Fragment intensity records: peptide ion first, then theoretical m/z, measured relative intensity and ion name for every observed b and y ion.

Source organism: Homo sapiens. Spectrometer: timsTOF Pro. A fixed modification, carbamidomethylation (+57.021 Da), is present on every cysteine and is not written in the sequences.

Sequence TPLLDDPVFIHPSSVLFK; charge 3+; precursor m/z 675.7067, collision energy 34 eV
199.108;176 (b2)
294.181;566 (y2)
297.186;144 (y5++)
312.192;390 (b3)
389.229;475 (y7++)
407.265;179 (y3)
425.276;390 (b4)
457.758;135 (y8++)
506.334;170 (y4)
514.300;258 (y9++)
540.303;199 (b5)
587.835;369 (y10++)
593.366;176 (y5)
624.835;164 (b11++)
637.369;120 (y11++)
655.330;384 (b6)
673.361;32 (b12++)
680.398;167 (y6)
685.895;507 (y12++)
716.877;158 (b13++)
743.409;449 (y13++)
752.383;261 (b7)
760.393;220 (b14++)
777.451;971 (y7)
800.922;152 (y14++)
809.927;182 (b15++)
851.451;135 (b8)
857.464;346 (y15++)
866.469;164 (b16++)
914.006;182 (y16++)
914.509;1000 (y8)
962.533;88 (y17++)
998.519;70 (b9)
1027.594;249 (y9)
1111.603;79 (b10)
1174.662;144 (y10)
1248.662;73 (b11)
1273.730;138 (y11)
1600.837;138 (y14)

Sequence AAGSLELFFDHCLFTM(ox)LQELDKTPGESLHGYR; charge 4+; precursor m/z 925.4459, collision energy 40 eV
287.135;754 (b4)
338.182;770 (y2)
366.693;357 (y6++)
395.204;437 (y3)
400.219;778 (b5)
431.214;675 (y7++)
508.251;587 (y9++)
529.262;246 (b6)
532.263;643 (y4)
558.775;548 (y10++)
622.823;349 (y11++)
642.346;460 (b7)
645.347;262 (y5)
674.803;444 (b12++)
680.336;548 (y12++)
731.345;825 (b13++)
732.379;79 (y6)
736.878;373 (y13++)
789.414;182 (b8)
801.400;1000 (y14++)
861.421;428 (y7)
865.429;627 (y15++)
918.443;182 (y8)
921.971;651 (y16++)
928.921;103 (b16++)
995.489;175 (y17++)
1015.496;413 (y9)
1046.012;413 (y18++)
1051.510;214 (b10)
1116.543;175 (y10)
1119.547;580 (y19++)
1188.568;87 (b11)
1455.681;254 (y24++)

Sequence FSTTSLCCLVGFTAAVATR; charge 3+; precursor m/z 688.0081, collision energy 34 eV
235.108;375 (b2)
276.167;506 (y2)
347.204;262 (y3)
437.203;306 (b4)
446.272;350 (y4)
447.246;281 (y9++)
517.309;331 (y5)
524.235;481 (b5)
553.322;400 (y11++)
588.346;881 (y6)
637.319;325 (b6)
689.394;488 (y7)
713.352;719 (y13++)
797.350;337 (b7)
836.462;431 (y8)
893.484;1000 (y9)
957.380;325 (b8)
992.552;256 (y10)
1070.464;200 (b9)
1105.636;62 (y11)
1169.533;481 (b10)

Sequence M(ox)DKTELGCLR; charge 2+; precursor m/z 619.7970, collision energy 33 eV
263.070;335 (b2)
288.203;126 (y2)
391.165;153 (b3)
448.234;147 (y3)
492.212;379 (b4)
505.255;427 (y4)
618.339;424 (y5)
621.255;168 (b5)
734.339;300 (b6)
747.382;1000 (y6)
791.360;76 (b7)
848.429;585 (y7)
951.391;174 (b8)
976.524;235 (y8)
1064.475;65 (b9)
1091.551;35 (y9)

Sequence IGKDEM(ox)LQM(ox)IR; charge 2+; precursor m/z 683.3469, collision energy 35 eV
288.203;576 (y2)
299.208;432 (b3)
414.235;1000 (b4)
435.238;360 (y3)
543.277;381 (b5)
563.297;525 (y4)
676.381;727 (y5)
690.313;417 (b6)
803.397;489 (b7)
823.416;252 (y6)
931.455;403 (b8)
952.459;446 (y7)
1067.486;180 (y8)
1078.491;338 (b9)
1252.602;72 (y10)

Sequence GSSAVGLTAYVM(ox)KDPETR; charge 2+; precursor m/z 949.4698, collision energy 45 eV
232.093;146 (b3)
276.167;262 (y2)
303.130;201 (b4)
402.198;210 (b5)
459.220;186 (b6)
502.262;1000 (y4)
572.304;162 (b7)
617.289;146 (y5)
673.352;107 (b8)
744.389;128 (b9)
745.384;180 (y6)
892.419;137 (y7)
907.452;207 (b10)
991.488;143 (y8)
1006.520;76 (b11)
1153.556;30 (b12)
1154.551;213 (y9)
1225.588;235 (y10)
1326.636;134 (y11)
1396.678;82 (b14)
1496.741;30 (y13)
1595.810;70 (y14)

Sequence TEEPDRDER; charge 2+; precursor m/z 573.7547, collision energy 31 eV
175.119;252 (y1)
231.098;223 (b2)
304.162;851 (y2)
360.140;132 (b3)
419.188;110 (y3)
457.193;183 (b4)
575.290;249 (y4)
690.317;66 (y5)
728.321;112 (b6)
787.369;100 (y6)
843.348;1000 (b7)
916.412;73 (y7)
972.391;86 (b8)

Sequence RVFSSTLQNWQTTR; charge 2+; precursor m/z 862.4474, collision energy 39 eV
256.177;667 (b2)
377.214;1000 (y3)
403.245;961 (b3)
490.277;436 (b4)
505.273;308 (y4)
678.357;526 (b6)
791.441;615 (b7)
805.395;128 (y6)
919.500;641 (b8)
933.454;590 (y7)
1033.542;154 (b9)
1046.538;346 (y8)
1234.617;577 (y10)